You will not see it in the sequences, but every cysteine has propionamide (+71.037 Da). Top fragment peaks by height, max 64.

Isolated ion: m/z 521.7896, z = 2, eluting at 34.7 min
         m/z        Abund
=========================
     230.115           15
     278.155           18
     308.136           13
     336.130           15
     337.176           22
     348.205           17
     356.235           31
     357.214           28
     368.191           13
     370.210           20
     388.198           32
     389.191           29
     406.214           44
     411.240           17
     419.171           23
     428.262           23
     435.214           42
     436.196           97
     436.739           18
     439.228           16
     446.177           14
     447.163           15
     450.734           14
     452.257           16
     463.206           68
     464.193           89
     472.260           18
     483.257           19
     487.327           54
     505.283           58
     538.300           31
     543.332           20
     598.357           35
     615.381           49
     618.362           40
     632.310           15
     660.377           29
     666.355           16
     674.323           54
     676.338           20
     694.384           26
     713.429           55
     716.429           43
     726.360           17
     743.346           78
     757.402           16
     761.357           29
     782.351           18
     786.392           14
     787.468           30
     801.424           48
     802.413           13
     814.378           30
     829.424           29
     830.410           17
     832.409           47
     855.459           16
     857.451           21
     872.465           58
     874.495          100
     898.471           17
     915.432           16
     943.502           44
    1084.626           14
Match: VAAS[Dehydrated]NIVQMK (fairly high, 85%)
Formula: C45H79N13O13S
Precursor error: +0.5 ppm
Cleavages seen: 7 of 9
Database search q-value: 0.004
From protein: Proteasome subunit beta type-2 (PSMB2, P49721)
Fragment matches:
* 505.283 = y4
* 872.465 = y8
* 801.424 = y7
* 406.214 = y3
* 943.502 = y9
* 618.362 = y5
* 538.300 = b6
* 389.191 = y3-NH3
* 278.155 = y2
* 436.739 = y8^2
* 472.260 = y9^2
* 368.191 = int. AS[Dehydrated]NI

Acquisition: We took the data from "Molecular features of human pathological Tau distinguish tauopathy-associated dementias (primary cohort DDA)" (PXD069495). The sample material stems from Homo sapiens. Sample details: material: cerebral cortex; clinical group: Alzheimer disease; extract: sarkosyl-insoluble fraction. Protein cleavage by trypsin. Instrument: timsTOF Pro.